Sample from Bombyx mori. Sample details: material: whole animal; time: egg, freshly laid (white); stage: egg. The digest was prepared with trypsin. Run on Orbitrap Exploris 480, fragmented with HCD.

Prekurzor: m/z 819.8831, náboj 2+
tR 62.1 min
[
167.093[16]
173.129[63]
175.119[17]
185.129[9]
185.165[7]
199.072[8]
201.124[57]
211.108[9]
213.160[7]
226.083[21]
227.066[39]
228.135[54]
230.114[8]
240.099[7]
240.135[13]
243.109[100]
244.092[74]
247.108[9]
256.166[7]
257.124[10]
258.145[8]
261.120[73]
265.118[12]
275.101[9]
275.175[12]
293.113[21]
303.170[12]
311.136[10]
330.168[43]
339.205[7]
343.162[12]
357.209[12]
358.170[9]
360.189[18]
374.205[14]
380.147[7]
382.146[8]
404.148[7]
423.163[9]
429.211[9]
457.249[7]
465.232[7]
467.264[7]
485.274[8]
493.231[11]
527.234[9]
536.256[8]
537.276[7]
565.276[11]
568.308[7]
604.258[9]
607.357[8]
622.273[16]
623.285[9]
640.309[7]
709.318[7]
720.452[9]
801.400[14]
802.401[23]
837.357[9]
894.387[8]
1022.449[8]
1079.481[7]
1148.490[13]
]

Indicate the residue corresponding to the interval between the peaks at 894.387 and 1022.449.
Here the gap is 128.062, a match for glutamine (Q) with its residue mass of 128.059.

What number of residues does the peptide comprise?
Number of residues: 15.

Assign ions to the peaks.
m/z 243.109: y2-H2O
m/z 244.092: y2-NH3
m/z 261.120: y2
m/z 173.129: a2
m/z 201.124: b2
m/z 228.135: VQ internal
m/z 330.168: b3
m/z 802.401: y8
m/z 293.113: EY internal
m/z 360.189: y3
m/z 622.273: b5
m/z 240.135: GSI-H2O internal
m/z 1148.490: b11-H2O
m/z 343.162: y3-NH3
m/z 265.118: EY-CO internal
m/z 493.231: b4
m/z 837.357: b7
m/z 604.258: b5-H2O
m/z 894.387: b8
m/z 258.145: GSI internal
m/z 1022.449: b9
m/z 380.147: YES internal
m/z 1079.481: b10
m/z 185.165: IV-CO internal
m/z 465.232: a4
m/z 213.160: IV internal

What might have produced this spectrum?
SLEYESQGQGSIVQN (0.99)

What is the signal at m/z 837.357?
The ion b7 accounts for m/z 837.357: the first 7 residues (SLEYESQ), charge 1+.

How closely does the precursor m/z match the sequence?
The deviation from the calculated m/z of 819.8839 is -1.0 ppm.